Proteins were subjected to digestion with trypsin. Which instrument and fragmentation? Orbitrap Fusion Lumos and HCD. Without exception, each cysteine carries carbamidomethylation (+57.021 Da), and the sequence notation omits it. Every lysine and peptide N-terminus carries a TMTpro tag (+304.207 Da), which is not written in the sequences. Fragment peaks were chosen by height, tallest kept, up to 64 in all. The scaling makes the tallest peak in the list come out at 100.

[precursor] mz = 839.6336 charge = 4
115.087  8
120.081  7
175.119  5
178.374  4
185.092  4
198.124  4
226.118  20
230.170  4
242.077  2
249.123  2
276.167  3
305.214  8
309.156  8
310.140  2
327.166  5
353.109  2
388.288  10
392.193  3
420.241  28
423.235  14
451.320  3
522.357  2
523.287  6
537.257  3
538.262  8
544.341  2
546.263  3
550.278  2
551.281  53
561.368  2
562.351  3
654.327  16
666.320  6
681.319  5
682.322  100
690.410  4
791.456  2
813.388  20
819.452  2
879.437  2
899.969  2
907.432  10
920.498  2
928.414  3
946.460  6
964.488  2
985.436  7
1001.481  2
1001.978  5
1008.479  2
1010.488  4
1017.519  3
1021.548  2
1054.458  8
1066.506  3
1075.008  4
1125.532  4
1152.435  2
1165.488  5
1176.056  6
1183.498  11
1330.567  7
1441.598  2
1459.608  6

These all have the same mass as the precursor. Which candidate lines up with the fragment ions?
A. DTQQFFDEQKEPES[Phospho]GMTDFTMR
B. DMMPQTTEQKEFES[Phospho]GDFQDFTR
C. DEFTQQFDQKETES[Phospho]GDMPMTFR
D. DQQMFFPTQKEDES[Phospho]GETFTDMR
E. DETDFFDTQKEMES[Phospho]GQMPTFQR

Answer: B

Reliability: firm, 99%
Fragment ions: 120.081 imm(F) | 175.119 y1 | 198.124 PQ-CO internal | 226.118 PQ internal | 249.123 FT internal | 276.167 y2 | 305.214 cleaved tag | 309.156 PQT-H2O internal | 327.166 PQT internal | 420.241 b1 | 423.235 y3 | 523.287 a2 | 538.262 y4 | 544.341 KE-H2O internal | 551.281 b2 | 561.368 QK internal | 562.351 KE internal | 654.327 a3 | 666.320 y5 | 682.322 b3 | 690.410 EQK internal | 791.456 TEQK internal | 813.388 y6 | 819.452 EQKE internal | 879.437 a5 | 899.969 b10²⁺ | 907.432 b5 | 928.414 y7 | 946.460 y13-H3PO4²⁺ | 964.488 b11²⁺ | 985.436 y8 | 1008.479 b6 | 1010.488 y14-H3PO4²⁺ | 1054.458 y9-H3PO4 | 1075.008 y15-H3PO4²⁺ | 1125.532 y16-H3PO4²⁺ | 1152.435 y9 | 1176.056 y17-H3PO4²⁺ | 1183.498 y10-H3PO4 | 1330.567 y11-H3PO4 | 1459.608 y12-H3PO4